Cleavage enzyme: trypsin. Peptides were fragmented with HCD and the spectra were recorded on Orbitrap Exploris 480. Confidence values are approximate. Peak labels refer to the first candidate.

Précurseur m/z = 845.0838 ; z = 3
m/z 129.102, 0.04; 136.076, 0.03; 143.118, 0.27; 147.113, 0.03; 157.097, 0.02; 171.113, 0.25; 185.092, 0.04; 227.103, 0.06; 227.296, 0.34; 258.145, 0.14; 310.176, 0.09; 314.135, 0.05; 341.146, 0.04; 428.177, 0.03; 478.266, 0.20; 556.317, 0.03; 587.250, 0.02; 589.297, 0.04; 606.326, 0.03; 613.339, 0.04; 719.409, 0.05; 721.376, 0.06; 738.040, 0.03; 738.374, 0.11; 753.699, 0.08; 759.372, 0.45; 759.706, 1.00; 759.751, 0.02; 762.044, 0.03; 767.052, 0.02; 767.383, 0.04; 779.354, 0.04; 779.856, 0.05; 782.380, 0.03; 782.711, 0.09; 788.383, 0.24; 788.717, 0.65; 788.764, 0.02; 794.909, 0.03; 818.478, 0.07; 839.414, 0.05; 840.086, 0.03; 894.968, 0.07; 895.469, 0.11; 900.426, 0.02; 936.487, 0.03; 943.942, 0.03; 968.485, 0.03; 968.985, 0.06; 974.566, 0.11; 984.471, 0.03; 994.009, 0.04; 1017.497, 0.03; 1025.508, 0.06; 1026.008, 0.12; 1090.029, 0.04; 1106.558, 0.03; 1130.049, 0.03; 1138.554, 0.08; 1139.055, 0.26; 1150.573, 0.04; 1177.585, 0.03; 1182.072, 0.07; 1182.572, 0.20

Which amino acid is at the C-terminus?
That is lysine (K).

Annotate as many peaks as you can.
147.113 [y1+ +K]; 310.176 [y2+ +Y]; 478.266 [y4+ +PA]; 606.326 [y5+ +Q]; 719.409 [y6+ +I]; 818.478 [y7+ +V]; 974.566 [y9+ +GV]; 556.317 [y10++ +H]; 613.339 [y11++ +N]; 721.376 [y13++ +SE]; 794.909 [y14++ +F]; 894.968 [y16++ +VT]; 968.485 [y17++ +M[+15.9949]]; 1025.508 [y18++ +N]; 1090.029 [y19++ +E]; 1138.554 [y20++ +P]; 759.372 [y20+++]; 1182.072 [y21++ +S]; 788.383 [y21+++]; 171.113 [b2+ +AV]; 258.145 [b3+ +S]; 129.102 [y1-H2O+]; 589.297 [y5-NH3+]; 936.487 [y17-CH4SO++]; 1106.558 [y20-CH4SO++]; 1130.049 [y20-NH3++]; 143.118 [a2+]; 839.414 [parent-NH3+++]; 314.135 [internal-SPE]; 341.146 [internal-PEN]; 428.177 [internal-SPEN]; 587.250 [internal-PENM[+15.9949]V]; 136.076 [immonium Y]; 759.706 [y20+++ M+1]; 788.717 [y21+++ M+1]; 895.469 [y16++ M+1]; 968.985 [y17++ M+1]; 1026.008 [y18++ M+1]

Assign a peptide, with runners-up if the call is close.
- AVSPENM[+15.9949]VTFSENHGVVIQPAYK	confident, 99%